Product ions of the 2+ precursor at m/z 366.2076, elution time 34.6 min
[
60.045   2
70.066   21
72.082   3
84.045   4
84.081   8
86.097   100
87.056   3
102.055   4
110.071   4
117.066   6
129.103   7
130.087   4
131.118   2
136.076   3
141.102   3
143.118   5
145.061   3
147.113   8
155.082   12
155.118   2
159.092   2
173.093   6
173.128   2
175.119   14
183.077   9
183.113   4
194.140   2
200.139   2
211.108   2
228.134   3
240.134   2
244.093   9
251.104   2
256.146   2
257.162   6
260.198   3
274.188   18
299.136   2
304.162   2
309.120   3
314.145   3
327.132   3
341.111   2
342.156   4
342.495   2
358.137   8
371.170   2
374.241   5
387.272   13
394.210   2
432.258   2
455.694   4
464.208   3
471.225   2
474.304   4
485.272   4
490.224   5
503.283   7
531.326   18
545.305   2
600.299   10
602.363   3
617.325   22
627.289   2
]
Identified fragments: {"175.119": "y1", "274.188": "y2", "387.272": "y3", "474.304": "y4", "531.326": "y5", "602.363": "y6", "257.162": "y2-NH3", "183.077": "b2-H2O", "327.132": "b4-H2O", "102.055": "a1", "173.093": "a2", "117.066": "int(GS-CO)", "145.061": "int(GS)", "60.045": "imm S", "72.082": "imm V", "84.045": "imm E-H2O", "86.097": "imm L/I"}
Best hit: EAGSIVR, near certain
Mods: none
Molecular formula: C30H54N10O11
Error: +4.5 ppm
Bonds covered: 6 of 6
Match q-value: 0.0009
Precursor neutral mass: 730.401 Da

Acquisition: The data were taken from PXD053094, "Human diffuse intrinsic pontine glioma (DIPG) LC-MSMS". Material from Homo sapiens was analysed. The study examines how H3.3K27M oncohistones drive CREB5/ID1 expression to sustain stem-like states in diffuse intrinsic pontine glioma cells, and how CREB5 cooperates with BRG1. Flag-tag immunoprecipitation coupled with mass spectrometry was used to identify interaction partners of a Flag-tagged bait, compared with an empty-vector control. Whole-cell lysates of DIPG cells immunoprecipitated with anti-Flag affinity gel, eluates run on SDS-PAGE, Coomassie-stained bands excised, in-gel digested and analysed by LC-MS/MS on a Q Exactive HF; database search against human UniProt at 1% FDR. Sample conditions: material: anti-Flag immunoprecipitate from whole-cell lysate; extract: Flag affinity pull-down, SDS-PAGE gel bands. The peptides come from proteins digested with trypsin. Acquisition: HCD on Q Exactive HF.